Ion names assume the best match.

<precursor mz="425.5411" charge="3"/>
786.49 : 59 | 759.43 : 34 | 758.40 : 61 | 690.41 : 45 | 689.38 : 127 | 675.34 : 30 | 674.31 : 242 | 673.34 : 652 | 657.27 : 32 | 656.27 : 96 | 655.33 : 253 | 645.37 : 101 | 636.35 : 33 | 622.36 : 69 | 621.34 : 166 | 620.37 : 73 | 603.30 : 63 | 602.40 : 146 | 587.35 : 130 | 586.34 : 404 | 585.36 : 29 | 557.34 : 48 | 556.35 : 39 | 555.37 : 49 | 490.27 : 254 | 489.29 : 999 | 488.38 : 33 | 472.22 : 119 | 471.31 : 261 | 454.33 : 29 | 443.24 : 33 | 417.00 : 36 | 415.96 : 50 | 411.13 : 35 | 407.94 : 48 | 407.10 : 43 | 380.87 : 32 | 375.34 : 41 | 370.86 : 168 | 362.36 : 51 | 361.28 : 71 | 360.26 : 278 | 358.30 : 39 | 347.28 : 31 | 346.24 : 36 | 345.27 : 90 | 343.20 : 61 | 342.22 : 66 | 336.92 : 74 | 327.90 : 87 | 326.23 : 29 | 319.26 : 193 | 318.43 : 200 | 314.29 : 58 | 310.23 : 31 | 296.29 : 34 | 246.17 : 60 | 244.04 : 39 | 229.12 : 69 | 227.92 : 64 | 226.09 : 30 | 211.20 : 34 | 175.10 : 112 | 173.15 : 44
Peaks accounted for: y1 (175.10); y2 (246.17); y3 (360.26); y4 (489.29); y5 (602.40); y6 (689.38); y6++ (345.27); b4 (471.31); b5 (586.34); b6 (673.34); b2-NH3 (211.20); b6-H2O (655.33); a3 (314.29); y3 isotope (361.28); y4 isotope (490.27); b5 isotope (587.35); y5 isotope (603.30); b6-H2O isotope (656.27); b6 isotope (674.31); y6 isotope (690.41)
What it could be:
#1 ARNEDSIENAR	high, 99%
Monoisotopic mass: 1273.6011 Da
Mass error: +0.3 ppm
Bonds covered: 7 of 10
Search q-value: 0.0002
Neutral mass: 1273.601 Da
Order not shown by the fragments: A1-E4

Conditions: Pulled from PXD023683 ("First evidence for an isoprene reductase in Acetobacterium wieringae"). Sample details: organism: enrichment culture (Acetobacterium wieringae and Comamonas sp.); material: cells; medium: H2/bicarbonate minimal medium; treatment: no isoprene; time: 10 days. Protease for the digest: trypsin. Recorded with HCD fragmentation (instrument: Orbitrap Fusion Lumos). Fragment tolerance: 0.5 m/z.